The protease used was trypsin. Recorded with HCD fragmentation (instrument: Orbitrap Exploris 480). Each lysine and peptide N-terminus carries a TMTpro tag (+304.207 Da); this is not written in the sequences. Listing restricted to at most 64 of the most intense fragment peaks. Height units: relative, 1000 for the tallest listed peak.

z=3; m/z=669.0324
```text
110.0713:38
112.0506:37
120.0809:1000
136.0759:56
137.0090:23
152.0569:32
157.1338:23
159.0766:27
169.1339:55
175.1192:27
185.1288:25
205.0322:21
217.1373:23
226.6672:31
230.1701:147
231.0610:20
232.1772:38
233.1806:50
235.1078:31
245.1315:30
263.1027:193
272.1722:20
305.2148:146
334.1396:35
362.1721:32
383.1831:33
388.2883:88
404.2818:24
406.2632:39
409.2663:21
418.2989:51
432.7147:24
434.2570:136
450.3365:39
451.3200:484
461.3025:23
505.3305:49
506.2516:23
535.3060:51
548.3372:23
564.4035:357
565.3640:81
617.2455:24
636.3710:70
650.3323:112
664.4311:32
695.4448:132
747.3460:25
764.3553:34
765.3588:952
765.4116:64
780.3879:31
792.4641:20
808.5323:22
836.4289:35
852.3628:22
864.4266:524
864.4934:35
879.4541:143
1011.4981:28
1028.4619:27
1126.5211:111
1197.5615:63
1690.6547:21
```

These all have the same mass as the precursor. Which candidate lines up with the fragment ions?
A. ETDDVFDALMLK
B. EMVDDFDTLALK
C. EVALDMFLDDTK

The answer is A.

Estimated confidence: 99%
Interpreted peaks: y1 +K at 451.3200, y2 +L at 564.4035, y3 +M at 695.4448, y4 +L at 808.5323, b1 +E at 434.2570, b2 +T at 535.3060, b3 +D at 650.3323, b4 +D at 765.3588, b5 +V at 864.4266, b6 +F at 1011.4981, b7 +D at 1126.5211, b8 +A at 1197.5615, b4-18 at 747.3460, a1 at 406.2632, a5 at 836.4289, int AL-28 at 157.1338, int AL at 185.1288, int LM-28 at 217.1373, int DD at 231.0610, int FD-28 at 235.1078, int LM at 245.1315, int FD at 263.1027, int FDA at 334.1396, int DVF at 362.1721, imm(F) at 120.0809, whole tag at 305.2148